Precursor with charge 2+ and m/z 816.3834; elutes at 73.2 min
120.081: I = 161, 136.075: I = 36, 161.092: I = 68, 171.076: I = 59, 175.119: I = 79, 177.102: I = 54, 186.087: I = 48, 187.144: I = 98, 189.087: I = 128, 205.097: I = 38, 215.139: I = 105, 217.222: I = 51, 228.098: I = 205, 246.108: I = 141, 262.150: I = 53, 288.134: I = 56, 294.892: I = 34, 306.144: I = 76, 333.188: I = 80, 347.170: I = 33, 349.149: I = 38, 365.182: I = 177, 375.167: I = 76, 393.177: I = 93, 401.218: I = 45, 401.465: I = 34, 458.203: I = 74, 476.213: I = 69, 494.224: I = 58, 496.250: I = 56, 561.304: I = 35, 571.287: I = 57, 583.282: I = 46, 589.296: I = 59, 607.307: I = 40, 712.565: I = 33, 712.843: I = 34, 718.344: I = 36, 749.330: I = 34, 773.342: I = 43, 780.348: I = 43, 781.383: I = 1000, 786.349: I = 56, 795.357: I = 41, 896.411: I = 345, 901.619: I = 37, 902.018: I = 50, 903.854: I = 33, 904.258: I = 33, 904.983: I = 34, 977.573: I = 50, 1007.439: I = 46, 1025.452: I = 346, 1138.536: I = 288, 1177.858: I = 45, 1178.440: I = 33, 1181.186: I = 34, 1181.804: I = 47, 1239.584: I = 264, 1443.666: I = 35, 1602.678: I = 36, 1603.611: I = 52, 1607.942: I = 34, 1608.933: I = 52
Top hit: TSGFTLEDPTSYASR
Match confidence: 99%
PTMs: none; Chemical formula: C70H106N18O27; Monoisotopic mass: 1630.7475 Da; Mass error: +2.9 ppm; Backbone bonds with an ion: 12 of 14; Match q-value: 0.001; Source protein: Heat shock protein 90 (A0A0F7SUB3); Location: 619-633; Measured neutral mass: 1630.752 Da
Ions assigned: 120.08 imm(F), 136.08 imm(Y), 161.09 a2+, 171.08 b2-H2O+, 175.12 y1+, 177.10 internal GF-CO, 187.14 internal TL-CO, 189.09 b2+, 205.10 internal GF, 215.14 internal TL, 228.10 b3-H2O+, 246.11 b3+, 262.15 y2+, 288.13 internal GFT-H2O, 306.14 internal GFT, 333.19 y3+, 365.18 a4+, 375.17 b4-H2O+, 393.18 b4+, 476.21 b5-H2O+, 494.22 b5+, 496.25 y4+, 583.28 y5+, 589.30 b6-H2O+, 607.31 b6+, 718.34 b7-H2O+, 781.38 y7+, 896.41 y8+, 1007.44 y9-H2O+, 1025.45 y9+, 1138.54 y10+, 1239.58 y11+, 1443.67 y13+

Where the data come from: Origin (species): Phaffia rhodozyma. The study asks how the E3 ubiquitin ligase PTR1 regulates carotenoid, sterol and lipid metabolism in the astaxanthin-producing yeast Xanthophyllomyces dendrorhous. Ubiquitinated peptides from wild-type strain CBS 6938 cells were compared with those from a PTR1-disrupted mutant. Sample details: strain: CBS 6938; material: cells; time: 12 h culture; extract: K-ε-GG ubiquitin remnant peptide enrichment. Proteins were proteolysed with trypsin. Tandem mass spectra were obtained on Q Exactive HF-X by means of HCD fragmentation.